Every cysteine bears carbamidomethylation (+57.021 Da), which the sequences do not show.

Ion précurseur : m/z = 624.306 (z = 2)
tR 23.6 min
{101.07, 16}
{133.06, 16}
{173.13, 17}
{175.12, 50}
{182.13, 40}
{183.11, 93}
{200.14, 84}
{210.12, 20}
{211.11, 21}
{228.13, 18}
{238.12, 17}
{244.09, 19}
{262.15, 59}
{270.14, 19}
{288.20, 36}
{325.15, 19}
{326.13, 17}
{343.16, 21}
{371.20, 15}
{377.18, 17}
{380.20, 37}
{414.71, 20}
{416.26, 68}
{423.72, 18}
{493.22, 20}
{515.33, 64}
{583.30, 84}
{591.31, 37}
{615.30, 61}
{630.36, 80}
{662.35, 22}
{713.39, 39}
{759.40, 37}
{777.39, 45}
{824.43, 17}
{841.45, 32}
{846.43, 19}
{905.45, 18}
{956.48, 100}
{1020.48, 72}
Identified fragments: y1 +R = 175.12, y2 +L = 288.20, y3 +Q = 416.26, y4 +V = 515.33, y5 +D = 630.36, y6 +M(+15.99) = 777.39, y7 +Q = 905.45, y8 +D = 1020.48, b2 +QV = 228.13, b3 +D = 343.16, y6-CH4SO = 713.39, y7-CH4SO = 841.45, y8-CH4SO = 956.48, b2-H2O = 210.12, b2-NH3 = 211.11, b3-H2O = 325.15, b3-NH3 = 326.13, a1 = 101.07, a2 = 200.14, p-H2O 2+ = 615.30, internal DQ = 244.09
Top hit: QVDQM(+15.99)DVQLR
Certainty: 0.99
Mods: oxidation on M5
Molecular formula: C50H86N16O19S
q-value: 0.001
Order taken from the database: Q1-V2

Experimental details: Sample details: material: paint reconstruction (mock-up). Protein cleavage by trypsin. Peptide fragmentation: HCD.